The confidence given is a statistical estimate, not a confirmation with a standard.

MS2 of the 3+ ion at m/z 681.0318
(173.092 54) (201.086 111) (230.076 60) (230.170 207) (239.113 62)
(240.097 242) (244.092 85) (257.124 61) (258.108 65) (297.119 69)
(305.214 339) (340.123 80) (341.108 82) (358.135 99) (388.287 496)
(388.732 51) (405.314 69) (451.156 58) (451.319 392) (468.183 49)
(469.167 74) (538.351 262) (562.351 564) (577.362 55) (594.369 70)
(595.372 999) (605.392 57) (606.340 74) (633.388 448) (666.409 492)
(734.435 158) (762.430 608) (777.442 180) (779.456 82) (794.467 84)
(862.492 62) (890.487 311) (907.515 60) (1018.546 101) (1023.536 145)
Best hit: K(+304.21)EAEQQGGDQAGSK(+304.21)
Confidence: very high, 99%
Elemental formula: C72[13C]14H143N21[15N]4O31; Calculated mass: 2040.0733 Da; Precursor mass error: +0.1 ppm; Bond coverage: 10 of 13; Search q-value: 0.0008; Organism: Mus musculus; Measured neutral mass: 2040.074 Da; Order not fixed by the main ion series: K1-E2, G7-D9
Peak assignments: 173.09 (int. EA-CO); 201.09 (int. EA); 230.08 (int. GGD); 240.10 (int. EQ-H2O); 244.09 (int. DQ); 257.12 (int. QQ); 258.11 (int. EQ); 305.21 (cleaved tag); 358.14 (int. QGGD); 388.73 (y5-H2O^2); 405.31 (a1); 451.32 (y1); 538.35 (y2); 562.35 (b2); 577.36 (y3-H2O); 595.37 (y3); 605.39 (a3); 633.39 (b3); 666.41 (y4); 734.44 (a4); 762.43 (b4); 777.44 (y5-NH3); 794.47 (y5); 862.49 (a5); 890.49 (b5); 1018.55 (b6); 1023.54 (y8)

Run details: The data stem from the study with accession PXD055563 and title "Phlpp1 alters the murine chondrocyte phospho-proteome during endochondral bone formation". Sample organism: Mus musculus. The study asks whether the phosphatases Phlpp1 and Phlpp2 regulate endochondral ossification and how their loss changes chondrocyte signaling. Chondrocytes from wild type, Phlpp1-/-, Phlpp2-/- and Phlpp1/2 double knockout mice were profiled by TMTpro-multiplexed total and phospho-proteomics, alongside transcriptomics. Sample conditions: material: chondrocytes; extract: total protein (unenriched); fraction: 03. The sample was digested using trypsin. The instrument used was Orbitrap Fusion Lumos.